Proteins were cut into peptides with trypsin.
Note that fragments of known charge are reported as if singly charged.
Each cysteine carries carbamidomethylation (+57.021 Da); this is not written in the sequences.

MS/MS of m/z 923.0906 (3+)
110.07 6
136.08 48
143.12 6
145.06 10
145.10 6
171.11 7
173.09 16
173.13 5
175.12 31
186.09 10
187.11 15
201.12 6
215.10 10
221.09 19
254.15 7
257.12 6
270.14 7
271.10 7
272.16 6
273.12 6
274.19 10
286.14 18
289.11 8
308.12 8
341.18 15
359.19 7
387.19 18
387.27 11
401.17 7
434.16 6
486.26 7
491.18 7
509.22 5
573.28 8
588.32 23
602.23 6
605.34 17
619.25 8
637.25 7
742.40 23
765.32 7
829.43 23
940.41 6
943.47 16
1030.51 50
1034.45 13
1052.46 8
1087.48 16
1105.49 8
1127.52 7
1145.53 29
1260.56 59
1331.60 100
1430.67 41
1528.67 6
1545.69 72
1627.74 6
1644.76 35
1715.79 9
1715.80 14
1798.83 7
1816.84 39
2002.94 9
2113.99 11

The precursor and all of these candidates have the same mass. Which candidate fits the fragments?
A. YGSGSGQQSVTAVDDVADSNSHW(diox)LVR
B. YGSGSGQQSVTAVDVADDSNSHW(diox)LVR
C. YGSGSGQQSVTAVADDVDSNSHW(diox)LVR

The peptide is YGSGSGQQSVTAVDVADDSNSHW(diox)LVR (B).

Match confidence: 0.90
Ion assignments: 175.12 [y1] | 274.19 [y2] | 387.27 [y3] | 605.34 [y4] | 742.40 [y5] | 829.43 [y6] | 943.47 [y7] | 1030.51 [y8] | 1145.53 [y9] | 573.28 [y9²⁺] | 1260.56 [y10] | 1331.60 [y11] | 1430.67 [y12] | 1545.69 [y13] | 1644.76 [y14] | 1715.80 [y15] | 1816.84 [y16] | 2002.94 [y18] | 221.09 [b2] | 308.12 [b3] | 637.25 [b7] | 765.32 [b8] | 1052.46 [b11] | 588.32 [y4-NH3] | 1127.52 [y9-H2O] | 1528.67 [y13-NH3] | 1627.74 [y14-NH3] | 1798.83 [y16-H2O] | 2113.99 [y19-NH3] | 434.16 [b5-H2O] | 491.18 [b6-H2O] | 619.25 [b7-H2O] | 1034.45 [b11-H2O] | 1105.49 [b12-H2O] | 143.12 [int AV-CO] | 145.06 [int GS] | 145.10 [int TA-CO] | 171.11 [int AV] | 173.09 [int TA] | 173.13 [int VT-CO] | 186.09 [int GQ] | 187.11 [int SV] | 201.12 [int VT] | 215.10 [int VD] | 254.15 [int VTA-H2O] | 257.12 [int QQ] | 271.10 [int SNS-H2O] | 272.16 [int VTA] | 273.12 [int SGQ] | 286.14 [int AVD] | 289.11 [int SNS] | 359.19 [int SVTA] | 387.19 [int TAVD] | 110.07 [Imm-H] | 136.08 [Imm-Y]